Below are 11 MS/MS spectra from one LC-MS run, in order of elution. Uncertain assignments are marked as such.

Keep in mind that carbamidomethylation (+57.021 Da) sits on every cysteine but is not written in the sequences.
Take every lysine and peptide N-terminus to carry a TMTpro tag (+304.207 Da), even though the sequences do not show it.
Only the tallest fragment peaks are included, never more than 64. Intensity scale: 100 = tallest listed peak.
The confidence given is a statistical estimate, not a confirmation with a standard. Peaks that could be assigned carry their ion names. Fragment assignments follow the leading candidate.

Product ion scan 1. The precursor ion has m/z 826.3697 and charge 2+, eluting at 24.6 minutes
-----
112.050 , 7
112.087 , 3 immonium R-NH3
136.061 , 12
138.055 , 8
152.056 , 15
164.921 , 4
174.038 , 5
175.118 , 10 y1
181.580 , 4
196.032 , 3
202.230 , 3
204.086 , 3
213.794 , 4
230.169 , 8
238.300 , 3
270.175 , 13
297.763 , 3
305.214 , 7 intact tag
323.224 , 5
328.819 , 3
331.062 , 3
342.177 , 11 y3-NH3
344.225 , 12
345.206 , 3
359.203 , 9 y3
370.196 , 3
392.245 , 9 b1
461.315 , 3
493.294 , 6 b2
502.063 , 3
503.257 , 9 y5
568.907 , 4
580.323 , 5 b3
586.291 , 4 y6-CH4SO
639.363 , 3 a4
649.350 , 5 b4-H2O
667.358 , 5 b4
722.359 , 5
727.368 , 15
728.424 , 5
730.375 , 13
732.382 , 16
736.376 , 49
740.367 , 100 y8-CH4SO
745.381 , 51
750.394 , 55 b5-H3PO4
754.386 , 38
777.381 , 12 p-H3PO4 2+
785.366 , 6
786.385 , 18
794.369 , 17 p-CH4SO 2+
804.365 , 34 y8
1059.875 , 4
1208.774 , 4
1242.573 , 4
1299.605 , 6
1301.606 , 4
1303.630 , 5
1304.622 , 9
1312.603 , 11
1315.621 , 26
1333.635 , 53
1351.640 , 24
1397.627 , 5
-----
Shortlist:
- STSST[+79.9663]PGM[+15.9949]GSPSR (good, 95%)
Order not shown by the fragments: P6-M8, G9-S10, P11-S12

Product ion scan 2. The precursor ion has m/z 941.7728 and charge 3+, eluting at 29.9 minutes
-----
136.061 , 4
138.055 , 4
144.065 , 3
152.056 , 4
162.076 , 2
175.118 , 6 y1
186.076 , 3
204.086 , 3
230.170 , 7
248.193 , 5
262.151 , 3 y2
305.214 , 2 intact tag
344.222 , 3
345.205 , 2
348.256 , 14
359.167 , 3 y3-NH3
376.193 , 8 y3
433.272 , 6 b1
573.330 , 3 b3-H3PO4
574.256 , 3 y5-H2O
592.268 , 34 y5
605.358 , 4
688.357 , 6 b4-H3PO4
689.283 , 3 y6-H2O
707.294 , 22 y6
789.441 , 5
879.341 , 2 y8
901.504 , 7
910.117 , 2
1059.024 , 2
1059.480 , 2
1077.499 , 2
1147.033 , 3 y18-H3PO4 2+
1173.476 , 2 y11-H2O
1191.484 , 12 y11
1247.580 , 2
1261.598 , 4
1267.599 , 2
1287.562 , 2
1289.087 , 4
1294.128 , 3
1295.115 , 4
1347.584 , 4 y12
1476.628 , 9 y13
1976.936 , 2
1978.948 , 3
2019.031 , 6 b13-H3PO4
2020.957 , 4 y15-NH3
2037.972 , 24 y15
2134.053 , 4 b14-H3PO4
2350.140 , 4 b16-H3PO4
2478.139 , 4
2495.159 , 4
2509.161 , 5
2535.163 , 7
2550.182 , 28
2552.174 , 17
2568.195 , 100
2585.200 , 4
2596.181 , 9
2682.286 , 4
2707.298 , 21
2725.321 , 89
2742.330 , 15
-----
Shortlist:
- QAS[+79.9663]DKEERPSQGDDSENSR (firm, 99%)
Order not shown by the fragments: A2-D4, K5-E6, P9-Q11, G12-D13, S15-E16

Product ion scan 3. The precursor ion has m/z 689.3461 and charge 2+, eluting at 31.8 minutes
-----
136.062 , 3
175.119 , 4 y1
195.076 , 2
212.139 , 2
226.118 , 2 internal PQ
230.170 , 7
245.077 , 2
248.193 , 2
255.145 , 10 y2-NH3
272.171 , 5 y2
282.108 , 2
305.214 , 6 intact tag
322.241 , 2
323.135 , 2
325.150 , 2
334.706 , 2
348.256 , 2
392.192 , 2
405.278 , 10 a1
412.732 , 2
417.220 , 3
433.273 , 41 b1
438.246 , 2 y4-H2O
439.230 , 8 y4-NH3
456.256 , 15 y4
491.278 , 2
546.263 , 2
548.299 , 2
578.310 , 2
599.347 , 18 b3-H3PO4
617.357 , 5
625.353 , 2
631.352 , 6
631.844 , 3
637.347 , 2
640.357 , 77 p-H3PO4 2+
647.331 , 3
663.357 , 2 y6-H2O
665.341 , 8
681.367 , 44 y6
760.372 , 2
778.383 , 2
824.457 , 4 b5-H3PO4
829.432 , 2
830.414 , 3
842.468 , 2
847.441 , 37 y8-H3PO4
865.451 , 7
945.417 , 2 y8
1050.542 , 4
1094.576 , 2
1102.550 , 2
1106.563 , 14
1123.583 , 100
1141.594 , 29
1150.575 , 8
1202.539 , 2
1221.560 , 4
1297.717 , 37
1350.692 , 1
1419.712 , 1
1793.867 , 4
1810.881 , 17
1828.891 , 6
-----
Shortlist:
- QPS[+79.9663]PQPSPR (firm, 99%)
Order not shown by the fragments: P2-S3, P4-Q5, P6-S7

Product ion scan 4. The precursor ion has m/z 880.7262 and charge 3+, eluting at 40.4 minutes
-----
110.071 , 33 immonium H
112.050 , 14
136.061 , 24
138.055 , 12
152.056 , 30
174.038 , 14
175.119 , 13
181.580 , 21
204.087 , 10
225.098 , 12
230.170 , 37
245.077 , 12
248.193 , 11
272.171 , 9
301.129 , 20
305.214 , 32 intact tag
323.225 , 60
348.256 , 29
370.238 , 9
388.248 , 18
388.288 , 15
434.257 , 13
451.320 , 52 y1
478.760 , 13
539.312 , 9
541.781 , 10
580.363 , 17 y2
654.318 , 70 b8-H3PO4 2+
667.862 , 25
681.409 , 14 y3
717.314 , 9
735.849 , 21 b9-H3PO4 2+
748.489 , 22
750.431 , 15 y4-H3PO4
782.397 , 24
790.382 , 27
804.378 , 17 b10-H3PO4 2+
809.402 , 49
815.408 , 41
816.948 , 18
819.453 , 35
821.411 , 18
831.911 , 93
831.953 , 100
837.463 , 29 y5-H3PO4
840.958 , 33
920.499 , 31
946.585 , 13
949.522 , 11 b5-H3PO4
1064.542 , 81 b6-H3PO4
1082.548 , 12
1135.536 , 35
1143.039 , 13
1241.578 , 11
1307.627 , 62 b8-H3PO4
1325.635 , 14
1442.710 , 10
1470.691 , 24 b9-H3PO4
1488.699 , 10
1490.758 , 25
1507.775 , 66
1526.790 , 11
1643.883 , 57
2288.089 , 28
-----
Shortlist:
- RQQYS[+79.9663]DQDYHSS[+79.9663]TEK (good, 90%)
- RQQYS[+79.9663]DQDYHS[+79.9663]STEK (speculative, 10%)
The doubt is over which residue is modified.
Order not shown by the fragments: R1-S12

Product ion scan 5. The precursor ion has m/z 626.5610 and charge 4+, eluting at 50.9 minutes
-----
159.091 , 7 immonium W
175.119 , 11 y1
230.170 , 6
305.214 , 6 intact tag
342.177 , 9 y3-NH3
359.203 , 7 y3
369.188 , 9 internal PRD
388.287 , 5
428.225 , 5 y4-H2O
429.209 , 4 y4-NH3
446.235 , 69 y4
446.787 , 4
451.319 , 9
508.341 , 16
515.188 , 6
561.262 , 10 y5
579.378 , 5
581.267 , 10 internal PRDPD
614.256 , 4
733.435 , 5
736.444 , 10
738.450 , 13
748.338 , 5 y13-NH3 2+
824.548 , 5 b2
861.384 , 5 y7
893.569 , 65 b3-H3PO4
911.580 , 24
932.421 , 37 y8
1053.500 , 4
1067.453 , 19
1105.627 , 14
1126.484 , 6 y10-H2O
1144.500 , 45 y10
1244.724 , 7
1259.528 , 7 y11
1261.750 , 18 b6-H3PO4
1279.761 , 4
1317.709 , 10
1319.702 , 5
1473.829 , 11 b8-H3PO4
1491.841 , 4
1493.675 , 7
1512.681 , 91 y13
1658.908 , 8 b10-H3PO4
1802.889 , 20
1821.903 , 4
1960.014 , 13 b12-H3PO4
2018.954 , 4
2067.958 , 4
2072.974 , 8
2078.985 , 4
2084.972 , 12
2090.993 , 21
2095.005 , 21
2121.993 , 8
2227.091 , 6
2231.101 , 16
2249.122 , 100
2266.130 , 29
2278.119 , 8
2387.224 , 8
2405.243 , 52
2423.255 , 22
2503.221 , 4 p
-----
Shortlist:
- SKS[+79.9663]PRDPDANWDSPSR (firm, 98%)
Order not shown by the fragments: S1-K2, P4-R5, P7-D8, N10-W11, P14-S15

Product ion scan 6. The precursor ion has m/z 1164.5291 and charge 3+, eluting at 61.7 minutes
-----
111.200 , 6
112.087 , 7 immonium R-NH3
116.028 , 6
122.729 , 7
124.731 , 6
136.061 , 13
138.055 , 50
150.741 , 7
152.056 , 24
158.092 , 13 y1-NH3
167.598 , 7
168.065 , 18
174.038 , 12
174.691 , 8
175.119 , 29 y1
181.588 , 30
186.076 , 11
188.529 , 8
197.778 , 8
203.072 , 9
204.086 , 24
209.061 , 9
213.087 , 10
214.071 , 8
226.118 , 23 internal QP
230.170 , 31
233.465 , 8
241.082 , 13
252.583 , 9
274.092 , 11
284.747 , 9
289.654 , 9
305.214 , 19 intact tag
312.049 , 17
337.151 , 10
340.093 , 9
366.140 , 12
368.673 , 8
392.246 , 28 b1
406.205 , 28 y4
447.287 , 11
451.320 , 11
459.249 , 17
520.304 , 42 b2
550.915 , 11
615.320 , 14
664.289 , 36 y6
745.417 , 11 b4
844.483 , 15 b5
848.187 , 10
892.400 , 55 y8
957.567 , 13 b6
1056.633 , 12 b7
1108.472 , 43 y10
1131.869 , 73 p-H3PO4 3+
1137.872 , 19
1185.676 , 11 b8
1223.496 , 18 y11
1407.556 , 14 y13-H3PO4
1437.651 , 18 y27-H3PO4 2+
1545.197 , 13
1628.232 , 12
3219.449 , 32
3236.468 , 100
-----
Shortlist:
- SQPQVLVEQSQSASGRDS[+79.9663]DTDVEEESSGR (fair, 75%)
- SQPQVLVEQS[+79.9663]QSASGRDSDTDVEEESSGR (speculative, 10%)
- SQPQVLVEQSQS[+79.9663]ASGRDSDTDVEEESSGR (speculative, 5%)
- SQPQVLVEQSQSAS[+79.9663]GRDSDTDVEEESSGR (speculative, 5%)
The doubt is over which residue is modified.

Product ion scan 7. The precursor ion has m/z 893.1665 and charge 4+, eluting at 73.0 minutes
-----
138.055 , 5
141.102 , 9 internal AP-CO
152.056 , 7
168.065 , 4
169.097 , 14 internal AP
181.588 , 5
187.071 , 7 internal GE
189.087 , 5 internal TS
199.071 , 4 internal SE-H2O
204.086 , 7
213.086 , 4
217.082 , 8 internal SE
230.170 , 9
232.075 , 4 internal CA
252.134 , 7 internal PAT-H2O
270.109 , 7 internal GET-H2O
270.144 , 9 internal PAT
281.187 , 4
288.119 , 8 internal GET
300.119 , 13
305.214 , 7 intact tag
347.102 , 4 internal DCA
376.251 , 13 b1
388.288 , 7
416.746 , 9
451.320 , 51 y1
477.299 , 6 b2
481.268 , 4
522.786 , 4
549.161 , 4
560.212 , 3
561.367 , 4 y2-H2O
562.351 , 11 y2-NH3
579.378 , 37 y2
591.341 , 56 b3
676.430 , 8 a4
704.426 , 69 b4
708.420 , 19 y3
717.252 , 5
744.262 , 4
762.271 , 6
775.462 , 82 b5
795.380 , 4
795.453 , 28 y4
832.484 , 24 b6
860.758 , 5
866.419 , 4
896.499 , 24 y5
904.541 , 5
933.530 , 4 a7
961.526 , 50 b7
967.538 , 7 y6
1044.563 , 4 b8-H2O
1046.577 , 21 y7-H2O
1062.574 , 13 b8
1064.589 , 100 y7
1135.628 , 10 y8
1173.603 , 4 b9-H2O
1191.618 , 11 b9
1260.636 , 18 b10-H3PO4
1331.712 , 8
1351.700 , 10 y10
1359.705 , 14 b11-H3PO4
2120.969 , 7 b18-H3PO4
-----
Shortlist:
- ATNLAGETES[+79.9663]VSDCADNVSEAPATSEQK (good, 90%)
- ATNLAGETESVS[+79.9663]DCADNVSEAPATSEQK (speculative, 10%)
The doubt is over which residue is modified.
Order not shown by the fragments: S10-V18, S19-E20

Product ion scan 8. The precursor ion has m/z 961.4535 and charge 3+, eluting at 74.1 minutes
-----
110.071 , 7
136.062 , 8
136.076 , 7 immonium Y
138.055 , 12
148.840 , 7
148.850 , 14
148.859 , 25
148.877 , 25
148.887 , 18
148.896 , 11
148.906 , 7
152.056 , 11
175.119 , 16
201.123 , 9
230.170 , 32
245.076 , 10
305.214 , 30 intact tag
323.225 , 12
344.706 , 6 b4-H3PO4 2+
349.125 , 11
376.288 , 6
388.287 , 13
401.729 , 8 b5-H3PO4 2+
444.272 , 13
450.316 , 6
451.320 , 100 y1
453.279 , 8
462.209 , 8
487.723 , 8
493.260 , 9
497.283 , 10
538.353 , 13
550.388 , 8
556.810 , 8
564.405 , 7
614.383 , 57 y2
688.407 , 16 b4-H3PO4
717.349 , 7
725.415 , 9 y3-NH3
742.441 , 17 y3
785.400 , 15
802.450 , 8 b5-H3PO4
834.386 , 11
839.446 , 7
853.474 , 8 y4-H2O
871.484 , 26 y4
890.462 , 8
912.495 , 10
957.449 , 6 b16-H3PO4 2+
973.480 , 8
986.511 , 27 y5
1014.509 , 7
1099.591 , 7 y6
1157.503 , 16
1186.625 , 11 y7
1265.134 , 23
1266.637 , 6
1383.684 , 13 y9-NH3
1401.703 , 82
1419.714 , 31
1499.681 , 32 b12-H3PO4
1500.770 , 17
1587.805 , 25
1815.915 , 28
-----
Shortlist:
- RTGS[+79.9663]NIS[+79.9663]GASSDVSLDEQYK (speculative, 30%)
- RTGS[+79.9663]NISGAS[+79.9663]SDVSLDEQYK (speculative, 20%)
- RTGS[+79.9663]NISGASS[+79.9663]DVSLDEQYK (speculative, 20%)
- RT[+79.9663]GSNIS[+79.9663]GASSDVSLDEQYK (speculative, 5%)
The doubt is over which residue is modified.

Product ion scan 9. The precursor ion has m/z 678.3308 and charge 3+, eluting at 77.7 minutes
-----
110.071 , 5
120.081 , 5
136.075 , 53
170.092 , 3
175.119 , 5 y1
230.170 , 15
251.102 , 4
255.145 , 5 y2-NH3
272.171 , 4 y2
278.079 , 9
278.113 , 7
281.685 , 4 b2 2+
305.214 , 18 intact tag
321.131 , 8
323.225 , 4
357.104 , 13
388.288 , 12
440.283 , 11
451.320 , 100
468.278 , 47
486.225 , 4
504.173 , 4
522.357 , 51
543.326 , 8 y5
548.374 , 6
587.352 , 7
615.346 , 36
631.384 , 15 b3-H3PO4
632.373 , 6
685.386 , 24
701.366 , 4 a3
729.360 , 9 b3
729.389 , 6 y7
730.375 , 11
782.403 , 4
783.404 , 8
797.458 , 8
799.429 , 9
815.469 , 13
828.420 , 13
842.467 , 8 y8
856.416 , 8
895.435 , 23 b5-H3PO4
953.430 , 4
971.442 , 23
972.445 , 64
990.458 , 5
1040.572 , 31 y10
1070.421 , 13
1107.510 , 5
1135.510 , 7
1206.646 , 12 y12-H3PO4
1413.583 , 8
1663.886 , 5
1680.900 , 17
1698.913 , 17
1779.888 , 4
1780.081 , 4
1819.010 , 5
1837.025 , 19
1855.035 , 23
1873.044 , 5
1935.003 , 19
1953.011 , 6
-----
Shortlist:
- TRS[+79.9663]PS[+79.9663]PTLGESLAPR (fair, 80%)
- T[+79.9663]RSPS[+79.9663]PTLGESLAPR (speculative, 5%)
The doubt is over which residue is modified.

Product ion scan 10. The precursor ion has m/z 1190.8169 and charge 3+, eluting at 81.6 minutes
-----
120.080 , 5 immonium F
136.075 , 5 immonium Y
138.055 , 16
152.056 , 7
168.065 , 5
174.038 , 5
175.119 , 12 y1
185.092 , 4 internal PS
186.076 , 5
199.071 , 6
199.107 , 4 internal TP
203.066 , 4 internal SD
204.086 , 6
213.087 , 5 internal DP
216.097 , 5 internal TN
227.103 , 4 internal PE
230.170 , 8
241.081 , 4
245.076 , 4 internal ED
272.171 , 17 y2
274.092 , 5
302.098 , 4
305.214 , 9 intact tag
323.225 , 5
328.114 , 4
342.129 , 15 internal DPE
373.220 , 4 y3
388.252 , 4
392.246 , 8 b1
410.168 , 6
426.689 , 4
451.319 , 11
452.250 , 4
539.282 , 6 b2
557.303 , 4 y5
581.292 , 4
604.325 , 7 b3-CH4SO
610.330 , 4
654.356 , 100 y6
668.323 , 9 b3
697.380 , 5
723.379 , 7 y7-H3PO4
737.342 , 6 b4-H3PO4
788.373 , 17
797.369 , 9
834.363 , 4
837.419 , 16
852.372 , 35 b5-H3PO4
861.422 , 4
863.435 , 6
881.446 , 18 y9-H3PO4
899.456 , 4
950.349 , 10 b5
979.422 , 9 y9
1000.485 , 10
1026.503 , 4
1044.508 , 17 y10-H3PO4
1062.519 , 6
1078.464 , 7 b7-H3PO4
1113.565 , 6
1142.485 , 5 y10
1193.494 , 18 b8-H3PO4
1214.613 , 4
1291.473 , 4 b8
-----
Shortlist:
- SM[+15.9949]ES[+79.9663]DPEDFSDETNTETLYGTS[+79.9663]PPSTPR (firm, 98%)
Order not shown by the fragments: S4-D5, P6-D8, F9-L18, G20-S22, P24-S25

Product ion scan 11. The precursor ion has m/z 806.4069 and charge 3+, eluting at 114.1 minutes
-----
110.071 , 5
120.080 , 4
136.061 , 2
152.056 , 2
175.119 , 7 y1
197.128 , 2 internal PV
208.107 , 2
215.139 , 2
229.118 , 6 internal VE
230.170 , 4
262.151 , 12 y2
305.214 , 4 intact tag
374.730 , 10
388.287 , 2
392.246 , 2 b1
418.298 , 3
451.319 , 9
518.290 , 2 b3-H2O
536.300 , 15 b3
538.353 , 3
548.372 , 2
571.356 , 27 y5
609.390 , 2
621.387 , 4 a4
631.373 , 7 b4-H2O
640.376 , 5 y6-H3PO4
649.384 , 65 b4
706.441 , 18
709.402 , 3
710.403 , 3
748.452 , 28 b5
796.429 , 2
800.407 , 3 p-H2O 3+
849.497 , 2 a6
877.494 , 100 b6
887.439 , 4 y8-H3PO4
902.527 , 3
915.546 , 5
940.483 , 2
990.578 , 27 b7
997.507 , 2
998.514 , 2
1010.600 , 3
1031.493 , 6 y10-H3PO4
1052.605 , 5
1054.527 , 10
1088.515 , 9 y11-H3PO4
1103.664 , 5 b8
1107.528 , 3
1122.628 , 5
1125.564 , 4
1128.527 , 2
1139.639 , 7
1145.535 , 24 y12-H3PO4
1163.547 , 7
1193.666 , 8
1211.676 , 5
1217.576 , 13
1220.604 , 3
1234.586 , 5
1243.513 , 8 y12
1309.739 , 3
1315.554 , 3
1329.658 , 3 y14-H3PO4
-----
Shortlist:
- SGSIVELLAGGGSSCS[+79.9663]PVLSR (firm, 99%)
Order not shown by the fragments: G2-S3, G10-S16, P17-L19

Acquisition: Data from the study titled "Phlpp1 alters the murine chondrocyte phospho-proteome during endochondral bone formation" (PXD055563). Species: Mus musculus. Sample conditions: material: chondrocytes; extract: phosphopeptide enriched (Fe-NTA); fraction: 09. Enzyme used for proteolysis: trypsin. MS instrument: Orbitrap Fusion Lumos.